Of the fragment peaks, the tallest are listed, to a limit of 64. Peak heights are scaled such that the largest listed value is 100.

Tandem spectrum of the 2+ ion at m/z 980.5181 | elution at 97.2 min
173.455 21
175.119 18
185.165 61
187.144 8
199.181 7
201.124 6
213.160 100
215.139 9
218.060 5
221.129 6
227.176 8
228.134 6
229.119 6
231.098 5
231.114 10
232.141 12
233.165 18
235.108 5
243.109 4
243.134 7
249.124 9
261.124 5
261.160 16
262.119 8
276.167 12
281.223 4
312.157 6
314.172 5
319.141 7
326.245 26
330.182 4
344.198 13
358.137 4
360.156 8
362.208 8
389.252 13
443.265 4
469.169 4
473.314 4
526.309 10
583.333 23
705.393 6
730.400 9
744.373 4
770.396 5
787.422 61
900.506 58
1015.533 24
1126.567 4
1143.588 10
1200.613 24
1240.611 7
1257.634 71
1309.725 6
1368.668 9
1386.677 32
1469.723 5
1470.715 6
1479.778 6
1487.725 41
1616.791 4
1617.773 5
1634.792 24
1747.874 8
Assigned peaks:
m/z 175.12: y1
m/z 276.17: y2
m/z 389.25: y3
m/z 526.31: y4
m/z 583.33: y5
m/z 730.40: y6
m/z 787.42: y7
m/z 900.51: y8
m/z 1015.53: y9
m/z 1143.59: y10
m/z 1200.61: y11
m/z 1257.63: y12
m/z 1386.68: y13
m/z 1487.73: y14
m/z 744.37: y14^2
m/z 1634.79: y15
m/z 1747.87: y16
m/z 213.16: b2
m/z 326.25: b3
m/z 473.31: b4
m/z 770.40: y7-17
m/z 1126.57: y10-17
m/z 1240.61: y12-17
m/z 1368.67: y13-18
m/z 1469.72: y14-18
m/z 1616.79: y15-18
m/z 1617.77: y15-17
m/z 185.17: a2
m/z 187.14: internal-LT-28
m/z 199.18: internal-II-28
m/z 201.12: internal-DI-28
m/z 215.14: internal-LT
m/z 221.13: internal-FT-28
m/z 227.18: internal-II
m/z 229.12: internal-DI
m/z 231.10: internal-TE
m/z 231.11: internal-FT-18
m/z 233.17: internal-IF-28
m/z 243.11: internal-GGQ
m/z 249.12: internal-FT
m/z 261.16: internal-IF
m/z 262.12: internal-GFG
m/z 344.20: internal-IFT-18
m/z 358.14: internal-GGQD
m/z 362.21: internal-IFT
m/z 1470.72: y14-18 13C
Proposed sequence: VIIFTEGGQDIGFGHLTR [99%]
Chemical formula: C89H138N24O26; Explained intensity: 87%; Bond coverage: 16 of 17; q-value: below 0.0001; From protein: UDP-2,4-diacetamido-2,4, 6-trideoxy-beta-L-altropyranose hydrolase (HMPREF0397_1944, D5RFF9); Residues: 6-23; Protein's organism: Fusobacterium nucleatum; Precursor neutral mass: 1959.022 Da; Residues whose order the peaks leave open: V1-I2

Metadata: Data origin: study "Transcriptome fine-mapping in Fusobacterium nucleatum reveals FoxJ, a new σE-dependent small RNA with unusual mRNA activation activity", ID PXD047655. Sample from Fusobacterium nucleatum subsp. nucleatum ATCC 23726. The enzyme used for digestion was trypsin. Acquisition: HCD on Orbitrap Fusion.